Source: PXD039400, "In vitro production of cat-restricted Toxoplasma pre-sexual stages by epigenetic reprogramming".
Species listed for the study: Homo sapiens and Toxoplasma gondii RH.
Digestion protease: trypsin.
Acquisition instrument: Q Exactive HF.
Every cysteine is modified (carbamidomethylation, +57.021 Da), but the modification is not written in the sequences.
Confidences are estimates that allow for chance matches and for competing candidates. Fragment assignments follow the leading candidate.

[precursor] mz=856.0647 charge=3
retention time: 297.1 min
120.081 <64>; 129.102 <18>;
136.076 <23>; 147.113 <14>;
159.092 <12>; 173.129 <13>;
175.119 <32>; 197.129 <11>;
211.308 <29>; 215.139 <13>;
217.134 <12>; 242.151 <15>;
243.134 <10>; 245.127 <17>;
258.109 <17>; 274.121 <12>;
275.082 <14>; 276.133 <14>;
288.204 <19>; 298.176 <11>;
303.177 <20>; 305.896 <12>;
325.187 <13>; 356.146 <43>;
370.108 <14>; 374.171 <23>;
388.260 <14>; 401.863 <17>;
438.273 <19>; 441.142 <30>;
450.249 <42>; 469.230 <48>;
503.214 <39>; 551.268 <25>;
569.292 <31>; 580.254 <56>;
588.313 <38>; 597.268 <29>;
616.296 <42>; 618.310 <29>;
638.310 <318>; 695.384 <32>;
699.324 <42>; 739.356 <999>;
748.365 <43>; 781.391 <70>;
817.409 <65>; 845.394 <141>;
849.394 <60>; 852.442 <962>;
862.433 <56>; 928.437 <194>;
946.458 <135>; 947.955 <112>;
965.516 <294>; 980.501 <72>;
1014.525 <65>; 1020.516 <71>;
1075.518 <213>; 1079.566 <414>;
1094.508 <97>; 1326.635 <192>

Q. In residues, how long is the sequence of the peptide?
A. It has 21 residues.

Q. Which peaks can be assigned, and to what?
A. 739.36 y6, 852.44 y7, 1079.57 y9, 638.31 y5, 965.52 y8, 1075.52 b9-H2O, 928.44 b8-H2O, 1326.64 y11, 845.39 b7, 946.46 b8, 817.41 a7, 120.08 immonium F, 469.23 internal PEEL, 356.15 internal PEE, 699.32 b6-H2O, 450.25 y3, 616.30 b5, 503.21 b4, 175.12 y1, 374.17 b3, 303.18 y2, 245.13 b2, 276.13 internal FQ, 275.08 internal CN, 215.14 internal LT, 217.13 a2, 197.13 internal LT-H2O, 243.13 internal EL

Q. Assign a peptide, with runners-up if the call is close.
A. FPEELTQTFM(ox)SCNLITGMFQR (prob. 99%)

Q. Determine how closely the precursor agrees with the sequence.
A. By calculation the m/z is 856.0640, which means an error of +0.8 ppm.